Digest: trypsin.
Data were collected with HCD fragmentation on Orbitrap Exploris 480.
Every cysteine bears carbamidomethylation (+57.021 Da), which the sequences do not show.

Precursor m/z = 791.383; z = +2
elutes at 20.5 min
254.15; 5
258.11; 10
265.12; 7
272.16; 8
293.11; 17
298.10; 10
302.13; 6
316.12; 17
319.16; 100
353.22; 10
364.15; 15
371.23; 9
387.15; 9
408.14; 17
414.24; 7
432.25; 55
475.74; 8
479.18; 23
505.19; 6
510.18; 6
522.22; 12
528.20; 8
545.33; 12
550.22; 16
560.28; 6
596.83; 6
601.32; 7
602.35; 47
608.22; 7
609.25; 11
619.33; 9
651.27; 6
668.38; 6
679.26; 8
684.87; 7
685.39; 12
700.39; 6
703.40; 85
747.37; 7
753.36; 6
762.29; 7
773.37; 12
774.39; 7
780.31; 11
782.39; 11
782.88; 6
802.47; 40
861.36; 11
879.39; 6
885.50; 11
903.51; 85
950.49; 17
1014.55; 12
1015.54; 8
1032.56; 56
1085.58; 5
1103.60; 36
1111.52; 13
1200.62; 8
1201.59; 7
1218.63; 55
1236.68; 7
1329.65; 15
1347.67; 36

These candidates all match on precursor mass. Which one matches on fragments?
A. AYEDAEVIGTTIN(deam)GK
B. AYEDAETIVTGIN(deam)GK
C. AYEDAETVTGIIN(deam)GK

Final answer: C, AYEDAETVTGIIN(deam)GK.

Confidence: 90%
Annotation:
ion	m/z
y3	319.16
y4	432.25
y5	545.33
y6	602.35
y7	703.40
y8	802.47
y9	903.51
y10	1032.56
y11	1103.60
y12	1218.63
y13	1347.67
b3	364.15
b4	479.18
b5	550.22
b6	679.26
b7	780.31
b8	879.39
y3-NH3	302.13
y4-H2O	414.24
y7-H2O	685.39
y9-H2O	885.50
y10-H2O	1014.55
y10-NH3	1015.54
y11-H2O	1085.58
y12-H2O	1200.62
y12-NH3	1201.59
y13-H2O	1329.65
b7-H2O	762.29
b8-H2O	861.36
a5	522.22
precursor-H2O++	782.39
precursor-NH3++	782.88
int TGI-H2O	254.15
int YE-CO	265.12
int TGI	272.16
int YE	293.11
int EDA-H2O	298.10
int EDA	316.12
int YED	408.14